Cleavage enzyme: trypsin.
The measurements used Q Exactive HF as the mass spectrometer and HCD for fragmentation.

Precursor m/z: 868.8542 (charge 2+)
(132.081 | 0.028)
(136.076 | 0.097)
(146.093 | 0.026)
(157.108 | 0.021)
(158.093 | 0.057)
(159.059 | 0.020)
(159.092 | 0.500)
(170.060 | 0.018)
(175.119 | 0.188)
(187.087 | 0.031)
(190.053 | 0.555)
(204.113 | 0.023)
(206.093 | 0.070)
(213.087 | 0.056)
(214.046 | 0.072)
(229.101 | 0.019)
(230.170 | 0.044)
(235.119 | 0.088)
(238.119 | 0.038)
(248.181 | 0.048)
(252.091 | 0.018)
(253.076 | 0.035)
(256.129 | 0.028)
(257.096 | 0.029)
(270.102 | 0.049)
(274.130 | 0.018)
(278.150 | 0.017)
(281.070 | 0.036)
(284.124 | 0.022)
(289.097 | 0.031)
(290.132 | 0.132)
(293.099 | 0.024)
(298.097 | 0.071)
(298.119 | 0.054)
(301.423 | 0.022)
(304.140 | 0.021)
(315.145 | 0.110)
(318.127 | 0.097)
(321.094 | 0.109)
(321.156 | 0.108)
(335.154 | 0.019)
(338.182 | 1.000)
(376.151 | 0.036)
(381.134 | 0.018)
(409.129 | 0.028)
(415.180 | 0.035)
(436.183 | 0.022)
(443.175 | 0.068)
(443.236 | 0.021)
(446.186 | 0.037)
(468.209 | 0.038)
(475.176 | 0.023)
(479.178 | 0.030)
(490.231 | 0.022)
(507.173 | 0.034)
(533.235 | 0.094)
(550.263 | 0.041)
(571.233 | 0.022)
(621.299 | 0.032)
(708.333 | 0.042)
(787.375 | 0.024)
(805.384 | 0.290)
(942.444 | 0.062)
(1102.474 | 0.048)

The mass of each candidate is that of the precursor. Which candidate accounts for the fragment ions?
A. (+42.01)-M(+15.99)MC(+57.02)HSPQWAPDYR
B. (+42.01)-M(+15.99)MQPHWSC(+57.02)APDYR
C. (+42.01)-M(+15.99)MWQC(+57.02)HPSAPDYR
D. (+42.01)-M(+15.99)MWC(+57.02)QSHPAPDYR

Answer: C, (+42.01)-M(+15.99)MWQC(+57.02)HPSAPDYR. How many b and y ions does each candidate match? 6 for A, 6 for B, 11 for C and 8 for D.

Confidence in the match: very likely, 95%
Peak annotations:
| m/z | ion |
|---|---|
| 175.119 | y1 |
| 338.182 | y2 |
| 550.263 | y4 |
| 621.299 | y5 |
| 708.333 | y6 |
| 805.384 | y7 |
| 942.444 | y8 |
| 1102.474 | y9 |
| 190.053 | b1 |
| 321.094 | b2 |
| 507.173 | b3 |
| 157.108 | y1-H2O |
| 158.093 | y1-NH3 |
| 321.156 | y2-NH3 |
| 436.183 | y3-NH3 |
| 533.235 | y4-NH3 |
| 787.375 | y7-H2O |
| 257.096 | b2-CH4SO |
| 443.175 | b3-CH4SO |
| 571.233 | b4-CH4SO |
| 293.099 | a2 |
| 479.178 | a3 |
| 213.087 | PD internal |
| 235.119 | HP internal |
| 238.119 | PSA-H2O internal |
| 256.129 | PSA internal |
| 270.102 | C(+57.02)H-CO internal |
| 284.124 | APD internal |
| 289.097 | QC(+57.02) internal |
| 290.132 | MW-CO internal |
| 298.097 | C(+57.02)H internal |
| 315.145 | WQ internal |
| 318.127 | MW internal |
| 376.151 | PDY internal |
| 446.186 | MWQ internal |
| 468.209 | PSAPD internal |
| 475.176 | WQC(+57.02) internal |
| 136.076 | immonium Y |
| 159.092 | immonium W |